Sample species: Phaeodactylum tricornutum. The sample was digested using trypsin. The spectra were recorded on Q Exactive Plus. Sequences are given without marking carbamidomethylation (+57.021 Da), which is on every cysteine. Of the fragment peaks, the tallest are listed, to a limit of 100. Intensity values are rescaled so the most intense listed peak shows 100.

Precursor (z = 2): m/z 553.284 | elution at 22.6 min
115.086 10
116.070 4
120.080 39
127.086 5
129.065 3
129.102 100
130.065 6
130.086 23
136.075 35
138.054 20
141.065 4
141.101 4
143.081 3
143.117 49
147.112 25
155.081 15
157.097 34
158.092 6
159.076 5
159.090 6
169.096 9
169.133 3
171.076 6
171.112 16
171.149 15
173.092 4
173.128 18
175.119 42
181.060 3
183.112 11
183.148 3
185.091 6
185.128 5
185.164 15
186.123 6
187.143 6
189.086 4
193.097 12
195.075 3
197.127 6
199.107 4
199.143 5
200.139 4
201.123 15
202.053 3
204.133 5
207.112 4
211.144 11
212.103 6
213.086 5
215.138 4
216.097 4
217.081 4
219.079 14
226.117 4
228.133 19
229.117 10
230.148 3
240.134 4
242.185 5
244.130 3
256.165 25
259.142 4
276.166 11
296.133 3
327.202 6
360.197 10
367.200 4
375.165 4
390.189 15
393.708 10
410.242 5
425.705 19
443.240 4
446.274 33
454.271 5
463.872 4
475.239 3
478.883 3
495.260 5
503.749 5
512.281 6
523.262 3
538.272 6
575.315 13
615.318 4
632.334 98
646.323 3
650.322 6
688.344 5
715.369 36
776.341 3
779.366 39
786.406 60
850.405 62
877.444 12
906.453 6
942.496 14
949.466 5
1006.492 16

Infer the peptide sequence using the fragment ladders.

For the precursor at m/z 553.284 in charge state 2+, the neutral mass is 1104.553 Da.

y ladder (C-terminus first), start = water + proton (19.018):
y1 175.119: +156.101 = R
y2 276.166: +101.047 = T
y4 446.274: +170.108 = perhaps A + V, or G + L/I (order unknown)
y5 575.315: +129.041 = E
y6 632.334: +57.019 = G
y7 779.366: +147.032 = M(+15.99)
y8 850.405: +71.039 = A
y9 949.466: +99.061 = V
y10 1006.492: +57.026 = G
Taking the last y ion from MH+ leaves 99.07 = V

From the N-terminus, the b series, with one proton (1.007) as its origin:
b(n) 157.097: +156.090 = perhaps R, or G + V (order unknown)
b(n) 256.165: +99.068 = V
b(n) 327.202: +71.037 = A

Partial sequence: VGVAM[+15.9949]GE<170.108>TR.

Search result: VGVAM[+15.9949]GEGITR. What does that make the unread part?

Gap 170.108 -> GI (170.106)
Total: 1104.560 Da calculated, 1104.553 Da from the precursor.

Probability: 90%
Ions assigned:
m/z 175.119: y(1)
m/z 276.166: y(2)
m/z 446.274: y(4)
m/z 575.315: y(5)
m/z 632.334: y(6)
m/z 779.366: y(7)
m/z 390.189: y(7)^2+
m/z 850.405: y(8)
m/z 425.705: y(8)^2+
m/z 949.466: y(9)
m/z 475.239: y(9)^2+
m/z 1006.492: y(10)
m/z 503.749: y(10)^2+
m/z 157.097: b(2)
m/z 256.165: b(3)
m/z 327.202: b(4)
m/z 158.092: y(1)-NH3
m/z 259.142: y(2)-NH3
m/z 615.318: y(6)-NH3
m/z 715.369: y(7)-CH4SO
m/z 786.406: y(8)-CH4SO
m/z 393.708: y(8)-CH4SO^2+
m/z 443.240: y(9)-CH4SO^2+
m/z 942.496: y(10)-CH4SO
m/z 129.102: a(2)
m/z 143.117: int. VA-CO
m/z 171.112: int. VA
m/z 187.143: int. IT-CO
m/z 197.127: int. IT-H2O
m/z 215.138: int. IT
m/z 219.079: int. AM[+15.9949]
m/z 228.133: int. GVA